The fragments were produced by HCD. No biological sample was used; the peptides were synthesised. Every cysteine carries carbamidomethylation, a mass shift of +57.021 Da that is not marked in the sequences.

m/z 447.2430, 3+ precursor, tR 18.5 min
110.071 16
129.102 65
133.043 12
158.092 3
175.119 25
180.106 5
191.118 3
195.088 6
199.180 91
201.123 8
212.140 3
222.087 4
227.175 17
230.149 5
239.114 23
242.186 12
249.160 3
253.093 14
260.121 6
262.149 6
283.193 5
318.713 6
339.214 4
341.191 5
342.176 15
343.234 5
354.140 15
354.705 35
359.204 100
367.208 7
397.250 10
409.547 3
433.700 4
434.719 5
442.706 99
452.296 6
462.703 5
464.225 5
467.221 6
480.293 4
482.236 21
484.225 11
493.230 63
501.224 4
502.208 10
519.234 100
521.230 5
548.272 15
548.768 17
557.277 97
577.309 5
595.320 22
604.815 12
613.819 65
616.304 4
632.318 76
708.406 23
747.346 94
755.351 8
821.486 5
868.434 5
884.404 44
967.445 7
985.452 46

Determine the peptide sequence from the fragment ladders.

Precursor m/z = 447.2430, charge = 3+, neutral mass = 1338.707 Da.

y ladder, read from the C-terminal end, beginning with water plus a proton (19.018):
y1 175.119: +156.101 = R
y2 262.149: +87.030 = S
y3 359.204: +97.055 = P
y4 519.234: +160.030 = C(+57.02)
y5 632.318: +113.084 = L/I
y6 747.346: +115.028 = D
y7 884.404: +137.058 = H
y8 985.452: +101.048 = T
From the final y ion to the full peptide (MH+): 354.26 = a gap (residues unknown)

b series (read from the N-terminus; start 1.007, a proton):
b2 227.175: +226.168 = a gap consistent with L/I + L/I
b ion 708.406: +481.231 = a gap (residues unknown)
b ion 821.486: +113.080 = L/I

Given the precursor mass, the b ion at 227.175 and the y ion at 985.452 break bonds that are 128.09 apart: K

What the steps support is [gap 226.168]KTHDLCPSR; they leave the rest open. Leu and Ile weigh the same, so both are written L.

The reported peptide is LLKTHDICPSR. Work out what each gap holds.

LL weighs 226.168, for the gap of 226.168.
Total: 1338.708 Da calculated, 1338.707 Da from the precursor.

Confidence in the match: 99%
Interpreted peaks: 359.204 = y3 | 519.234 = y4 | 442.706 = y7^2+ | 557.277 = y9^2+ | 747.346 = y6 | 199.180 = a2 | 632.318 = y5 | 613.819 = y10^2+ | 493.230 = y8^2+ | 985.452 = y8 | 884.404 = y7 | 354.705 = b6^2+ | 175.119 = y1 | 239.114 = internal TH | 708.406 = b6 | 482.236 = internal KTHD | 548.768 = y9-NH3^2+ | 227.175 = b2 | 110.071 = imm. H | 354.140 = internal THD | 548.272 = y9-H2O^2+ | 342.176 = y3-NH3 | 253.093 = internal HD | 604.815 = y10-H2O^2+ | 242.186 = internal LK | 133.043 = imm. C(cam) | 484.225 = y8-H2O^2+ | 502.208 = y4-NH3 | 367.208 = internal KTH | 967.445 = y8-H2O | 467.221 = internal THDI | 262.149 = y2 | 260.121 = y4^2+ | 180.106 = y3^2+ | 341.191 = y3-H2O | 821.486 = b7 | 230.149 = internal KT | 343.234 = internal LKT | 480.293 = internal LKTH | 501.224 = y4-H2O | 433.700 = y7-H2O^2+ | 158.092 = y1-NH3 | 212.140 = internal KT-H2O | 409.547 = y10^3+